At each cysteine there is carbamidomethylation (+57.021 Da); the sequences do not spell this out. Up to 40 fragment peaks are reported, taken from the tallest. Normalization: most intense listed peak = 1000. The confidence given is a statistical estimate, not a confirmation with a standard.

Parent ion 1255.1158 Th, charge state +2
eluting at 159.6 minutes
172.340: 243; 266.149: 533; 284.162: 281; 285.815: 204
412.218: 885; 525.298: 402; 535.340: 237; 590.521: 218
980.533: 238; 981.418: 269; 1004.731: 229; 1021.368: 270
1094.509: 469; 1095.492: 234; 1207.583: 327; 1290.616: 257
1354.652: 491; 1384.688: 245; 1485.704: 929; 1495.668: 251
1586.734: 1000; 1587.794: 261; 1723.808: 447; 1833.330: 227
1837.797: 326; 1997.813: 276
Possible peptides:
1) (+42.01)-LQQLFNHTMFILEQEEYQR (confidence 0.85)
Molecular formula: C113H169N29O34S
Precursor mass error: +2.5 ppm
Matched intensity: 64%
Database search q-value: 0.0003
Neutral mass: 2508.217 Da
Residues whose order the peaks leave open: L1-Q2, F5-N6, E13-R19
Assigned peaks: 1586.734 is y12 | 1485.704 is y11 | 412.218 is b3 | 266.149 is b2-H2O | 1354.652 is y10 | 1094.509 is y8 | 1723.808 is y13 | 525.298 is b4 | 1207.583 is y9 | 284.162 is b2 | 981.418 is y7 | 1095.492 is b17-NH3 2+

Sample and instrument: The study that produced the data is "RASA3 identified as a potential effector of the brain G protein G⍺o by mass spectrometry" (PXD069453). The material is from Mus musculus. The sample: material: whole brain lysate immunoprecipitate; treatment: control IgG IP; extract: gel plug in-gel tryptic digest. Proteins were subjected to digestion with trypsin. The measurements used Q Exactive Plus as the mass spectrometer and HCD for fragmentation.